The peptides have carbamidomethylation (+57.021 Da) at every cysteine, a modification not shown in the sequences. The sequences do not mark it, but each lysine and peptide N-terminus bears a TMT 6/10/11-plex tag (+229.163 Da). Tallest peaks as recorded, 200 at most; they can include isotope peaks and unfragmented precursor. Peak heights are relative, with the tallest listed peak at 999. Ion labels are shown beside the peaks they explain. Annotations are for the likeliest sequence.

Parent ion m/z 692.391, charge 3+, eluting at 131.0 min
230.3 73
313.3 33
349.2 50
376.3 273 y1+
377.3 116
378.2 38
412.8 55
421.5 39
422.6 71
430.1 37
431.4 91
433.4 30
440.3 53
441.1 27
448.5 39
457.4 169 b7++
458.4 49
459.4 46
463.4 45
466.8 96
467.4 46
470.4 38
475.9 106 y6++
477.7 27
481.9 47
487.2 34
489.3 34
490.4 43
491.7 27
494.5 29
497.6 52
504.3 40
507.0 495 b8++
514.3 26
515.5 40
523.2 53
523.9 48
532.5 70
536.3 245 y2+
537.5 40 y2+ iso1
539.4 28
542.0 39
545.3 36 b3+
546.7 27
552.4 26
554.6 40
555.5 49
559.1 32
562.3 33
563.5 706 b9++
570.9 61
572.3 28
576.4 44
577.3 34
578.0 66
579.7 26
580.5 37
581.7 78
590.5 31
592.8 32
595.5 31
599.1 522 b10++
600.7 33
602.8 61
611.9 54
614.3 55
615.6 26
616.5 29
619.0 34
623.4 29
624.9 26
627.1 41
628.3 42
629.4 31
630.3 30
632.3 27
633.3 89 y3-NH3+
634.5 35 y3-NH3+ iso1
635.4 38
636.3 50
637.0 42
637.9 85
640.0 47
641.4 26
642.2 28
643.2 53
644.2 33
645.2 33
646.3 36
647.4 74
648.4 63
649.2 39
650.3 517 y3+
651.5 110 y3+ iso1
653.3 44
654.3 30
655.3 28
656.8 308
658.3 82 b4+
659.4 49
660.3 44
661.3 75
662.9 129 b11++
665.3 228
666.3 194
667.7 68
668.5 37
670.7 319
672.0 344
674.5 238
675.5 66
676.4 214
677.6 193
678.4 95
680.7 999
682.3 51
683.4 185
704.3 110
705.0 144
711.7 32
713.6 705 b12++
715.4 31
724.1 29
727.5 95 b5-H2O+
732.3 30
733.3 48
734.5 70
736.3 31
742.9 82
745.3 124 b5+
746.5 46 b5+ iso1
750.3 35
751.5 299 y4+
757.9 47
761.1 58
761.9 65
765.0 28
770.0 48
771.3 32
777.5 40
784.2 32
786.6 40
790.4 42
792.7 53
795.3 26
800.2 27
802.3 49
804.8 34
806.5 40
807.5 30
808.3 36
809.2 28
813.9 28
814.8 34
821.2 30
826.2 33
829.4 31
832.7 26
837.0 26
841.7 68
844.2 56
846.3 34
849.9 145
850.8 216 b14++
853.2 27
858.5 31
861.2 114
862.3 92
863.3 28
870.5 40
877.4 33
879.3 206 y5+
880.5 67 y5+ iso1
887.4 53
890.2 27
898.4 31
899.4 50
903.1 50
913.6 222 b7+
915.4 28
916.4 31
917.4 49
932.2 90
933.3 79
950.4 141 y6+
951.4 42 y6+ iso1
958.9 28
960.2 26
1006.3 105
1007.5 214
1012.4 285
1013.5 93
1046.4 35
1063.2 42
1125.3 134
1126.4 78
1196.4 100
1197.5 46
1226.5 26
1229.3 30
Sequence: LSDLSPAVIAQTNCK
P(correct): 0.99
Mods: only the fixed ones
Formula: C84[13C]8H157N21[15N]2O28S
Explained intensity: 33%
Cleavages seen: 11 of 14
Observed mass: 2074.151 Da

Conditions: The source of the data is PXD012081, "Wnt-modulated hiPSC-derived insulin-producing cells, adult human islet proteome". The specimen is from Homo sapiens. Sample details: run type: fraction series; material: hiPSC-derived pancreatic endocrine cells and adult pancreatic islets (mixed in TMT pool); extract: basic pH reversed-phase peptide fraction. Digestion protease: trypsin. Fragmentation by CID; spectra measured on Orbitrap Fusion. Fragment tolerance: 0.5 m/z.